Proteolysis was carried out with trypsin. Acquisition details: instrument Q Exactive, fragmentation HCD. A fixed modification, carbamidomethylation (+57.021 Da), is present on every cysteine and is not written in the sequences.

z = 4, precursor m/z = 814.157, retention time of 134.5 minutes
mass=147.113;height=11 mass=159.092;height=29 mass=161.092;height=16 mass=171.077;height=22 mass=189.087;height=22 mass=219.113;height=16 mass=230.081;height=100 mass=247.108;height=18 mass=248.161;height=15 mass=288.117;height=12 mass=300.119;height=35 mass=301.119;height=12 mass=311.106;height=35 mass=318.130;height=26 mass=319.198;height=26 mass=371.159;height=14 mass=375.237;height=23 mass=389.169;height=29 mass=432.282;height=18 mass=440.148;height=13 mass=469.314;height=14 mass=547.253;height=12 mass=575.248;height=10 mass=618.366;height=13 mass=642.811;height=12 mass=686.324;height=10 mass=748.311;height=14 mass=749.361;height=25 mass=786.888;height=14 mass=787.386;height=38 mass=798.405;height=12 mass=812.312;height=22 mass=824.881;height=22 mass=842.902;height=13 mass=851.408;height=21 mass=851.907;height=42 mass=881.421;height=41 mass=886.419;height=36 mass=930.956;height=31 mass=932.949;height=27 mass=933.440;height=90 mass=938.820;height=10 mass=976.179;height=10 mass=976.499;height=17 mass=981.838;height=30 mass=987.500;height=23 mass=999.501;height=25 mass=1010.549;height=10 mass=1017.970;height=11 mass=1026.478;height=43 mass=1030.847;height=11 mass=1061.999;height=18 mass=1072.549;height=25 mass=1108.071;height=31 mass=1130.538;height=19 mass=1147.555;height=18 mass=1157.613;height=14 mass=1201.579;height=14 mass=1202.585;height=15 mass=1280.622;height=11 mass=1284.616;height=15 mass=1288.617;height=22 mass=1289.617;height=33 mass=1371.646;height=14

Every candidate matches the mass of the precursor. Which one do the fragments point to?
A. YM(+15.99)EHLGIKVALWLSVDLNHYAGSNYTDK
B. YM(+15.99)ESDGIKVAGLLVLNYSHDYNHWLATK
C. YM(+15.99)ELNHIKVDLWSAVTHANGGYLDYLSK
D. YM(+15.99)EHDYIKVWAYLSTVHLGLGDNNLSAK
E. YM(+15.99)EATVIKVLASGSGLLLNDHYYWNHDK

Option B. The counts of b and y ions that match are 6 for A, 24 for B, 6 for C, 6 for D and 6 for E.

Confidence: 0.99
Peak assignments:
881.42 → y14++
311.11 → b2
930.96 → y15++
1108.07 → y19++
981.84 → y26+++
159.09 → imm(W)
319.20 → y3
1072.55 → y18++
987.50 → y16++
812.31 → b7
824.88 → y13++
1130.54 → y9-NH3
432.28 → y4
1147.56 → y9
247.11 → b2-CH4SO
976.50 → b18-H2O++
1284.62 → y10
248.16 → y2
748.31 → b7-CH4SO
1157.61 → y20++
1371.65 → y11
618.37 → y5
440.15 → b3
547.25 → b10-NH3++
642.81 → y10++
147.11 → y1
1030.85 → y27+++
1280.62 → b12
938.82 → y25+++
686.32 → y11++
Likely interfering peptide: TSEAWYEGNLSAMLHCVDLSR, 3+, precursor 813.71. Ions: b2 189.09, b3 318.13, y3 375.24, b4 389.17, b5 575.25, y6 749.36, y7 886.42, y8 999.50, y10 1201.58, y11 1288.62